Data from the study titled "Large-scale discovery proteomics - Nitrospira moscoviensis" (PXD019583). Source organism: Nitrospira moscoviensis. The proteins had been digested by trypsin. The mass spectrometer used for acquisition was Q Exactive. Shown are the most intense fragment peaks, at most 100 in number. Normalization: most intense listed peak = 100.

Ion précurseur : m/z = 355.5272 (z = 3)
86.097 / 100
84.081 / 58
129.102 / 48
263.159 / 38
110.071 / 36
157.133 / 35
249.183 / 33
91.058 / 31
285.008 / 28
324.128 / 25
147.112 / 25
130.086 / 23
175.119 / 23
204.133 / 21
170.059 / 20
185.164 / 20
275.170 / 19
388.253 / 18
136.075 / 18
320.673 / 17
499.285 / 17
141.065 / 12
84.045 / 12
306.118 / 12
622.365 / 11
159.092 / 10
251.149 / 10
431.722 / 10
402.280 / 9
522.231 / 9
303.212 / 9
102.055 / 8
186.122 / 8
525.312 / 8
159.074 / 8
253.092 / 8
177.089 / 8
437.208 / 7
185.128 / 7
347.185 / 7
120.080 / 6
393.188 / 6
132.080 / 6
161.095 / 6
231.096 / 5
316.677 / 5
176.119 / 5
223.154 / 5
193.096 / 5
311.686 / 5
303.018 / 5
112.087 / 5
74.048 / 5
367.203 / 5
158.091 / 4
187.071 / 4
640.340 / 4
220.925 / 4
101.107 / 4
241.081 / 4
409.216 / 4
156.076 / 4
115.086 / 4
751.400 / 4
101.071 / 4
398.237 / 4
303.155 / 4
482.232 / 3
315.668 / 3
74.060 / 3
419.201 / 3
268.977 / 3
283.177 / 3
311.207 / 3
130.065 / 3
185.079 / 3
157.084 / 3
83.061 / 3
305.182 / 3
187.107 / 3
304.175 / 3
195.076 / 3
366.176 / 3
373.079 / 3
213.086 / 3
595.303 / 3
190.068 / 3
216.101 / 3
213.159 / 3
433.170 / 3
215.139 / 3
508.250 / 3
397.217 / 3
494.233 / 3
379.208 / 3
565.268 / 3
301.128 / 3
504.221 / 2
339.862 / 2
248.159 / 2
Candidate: AIEEGYVKR
Est. probability: 99%
Modifications: none
Chemical formula: C47H77N13O15
Mass error: -6.0 ppm
Explained intensity: 31%
Species: Nitrospira moscoviensis
Precursor neutral mass: 1063.560 Da
Peak assignments: E-H2O immonium 84.045, K-NH3 immonium 84.081, L/I immonium 86.097, K immonium 101.107, E immonium 102.055, R-NH3 immonium 112.087, Y immonium 136.075, a2 157.133, y1-NH3 158.091, y1 175.119, b2 185.128, y4 2+ 283.177, y2 303.212, y5 2+ 311.686, y6-H2O 2+ 367.203, y3 402.280, y7-H2O 2+ 431.722, y5 622.365, y6 751.400